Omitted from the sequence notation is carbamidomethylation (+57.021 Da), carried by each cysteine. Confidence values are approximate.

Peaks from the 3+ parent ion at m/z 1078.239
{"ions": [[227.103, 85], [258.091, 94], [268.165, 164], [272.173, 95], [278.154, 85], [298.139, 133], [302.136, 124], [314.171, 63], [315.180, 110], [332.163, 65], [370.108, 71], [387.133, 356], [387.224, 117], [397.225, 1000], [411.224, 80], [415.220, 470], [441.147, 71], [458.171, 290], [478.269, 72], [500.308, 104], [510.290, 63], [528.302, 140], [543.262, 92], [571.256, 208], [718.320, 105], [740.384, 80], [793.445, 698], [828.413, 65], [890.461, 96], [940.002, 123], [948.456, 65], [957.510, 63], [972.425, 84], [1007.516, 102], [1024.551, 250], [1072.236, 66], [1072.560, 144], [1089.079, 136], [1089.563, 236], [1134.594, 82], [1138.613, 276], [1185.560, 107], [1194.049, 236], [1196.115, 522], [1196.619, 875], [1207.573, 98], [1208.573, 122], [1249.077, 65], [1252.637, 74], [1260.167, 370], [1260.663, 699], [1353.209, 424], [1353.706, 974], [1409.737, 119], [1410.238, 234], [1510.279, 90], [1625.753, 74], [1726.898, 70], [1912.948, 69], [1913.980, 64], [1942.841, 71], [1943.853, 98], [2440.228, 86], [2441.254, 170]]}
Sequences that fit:
#1 LTAEIWKDVEGIVGLEQVSSLGDGPPGGRPR - 0.90
Modified residues: none; Matched intensity: 70%; Bond coverage: 12 of 30; Protein match: Myosin-14 (MYH14, Q7Z406); Taxon: Homo sapiens; Precursor neutral mass: 3231.695 Da; Order not shown by the fragments: L1-E4, G11-E16, Q17-V18, S19-L21, G22-D23, G24-R29, P30-R31
Assigned peaks: 268.165 b3-H2O; 272.173 y2; 302.136 internal TAE; 314.171 internal AEI; 315.180 internal WK; 387.224 a4; 397.225 y8^2; 415.220 b4; 500.308 a5; 510.290 b5-H2O; 528.302 b5; 740.384 y15^2; 793.445 y8; 890.461 y9-H2O; 948.456 y10-NH3; 957.510 b8; 1024.551 y21^2; 1072.236 precursor-H2O^3; 1072.560 precursor-NH3^3; 1089.079 y22^2; 1134.594 b21^2; 1138.613 y23^2; 1196.115 y24^2; 1196.619 y24^2 13C; 1252.637 y13; 1260.167 y25^2; 1260.663 y25^2 13C; 1353.209 y26^2; 1353.706 y26^2 13C; 1409.737 y27^2; 1410.238 y27^2 13C; 2440.228 b23

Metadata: Material from Homo sapiens was analysed. Sample conditions: strain: HEK293T; material: cells; genotype: overexpression of GFP-USF2; treatment: GFP-Trap pull-down (bait GFP-USF2); extract: GFP-Trap eluate. Proteins were digested with trypsin. MS/MS on Orbitrap Exploris 240, fragmentation by HCD.